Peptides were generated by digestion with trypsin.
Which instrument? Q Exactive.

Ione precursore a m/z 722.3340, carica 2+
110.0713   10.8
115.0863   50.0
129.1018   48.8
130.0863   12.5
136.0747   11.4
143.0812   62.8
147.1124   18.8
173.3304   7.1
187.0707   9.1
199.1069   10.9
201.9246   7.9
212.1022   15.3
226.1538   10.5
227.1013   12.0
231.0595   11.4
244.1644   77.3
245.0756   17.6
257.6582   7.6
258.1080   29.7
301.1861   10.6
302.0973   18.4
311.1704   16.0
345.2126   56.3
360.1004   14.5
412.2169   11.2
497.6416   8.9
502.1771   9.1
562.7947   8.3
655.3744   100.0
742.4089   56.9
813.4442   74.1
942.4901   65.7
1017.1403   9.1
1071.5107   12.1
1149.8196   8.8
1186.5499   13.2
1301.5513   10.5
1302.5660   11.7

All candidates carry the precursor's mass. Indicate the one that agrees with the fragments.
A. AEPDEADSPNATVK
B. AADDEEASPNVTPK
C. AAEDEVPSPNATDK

It is B, AADDEEASPNVTPK.

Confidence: very strong, 99%
Fragment matches:
a2	115.0863
y1-18	129.1018
y1-17	130.0863
b2	143.0812
y1	147.1124
internal-AD	187.0707
internal-TP	199.1069
internal-PN	212.1022
y2-18	226.1538
internal-DD	231.0595
y2	244.1644
internal-DE	245.0756
b3	258.1080
internal-ADD	302.0973
internal-PNV	311.1704
y3	345.2126
internal-DDE	360.1004
internal-PNVT	412.2169
b5	502.1771
y6	655.3744
y7	742.4089
y8	813.4442
y9	942.4901
y11	1186.5499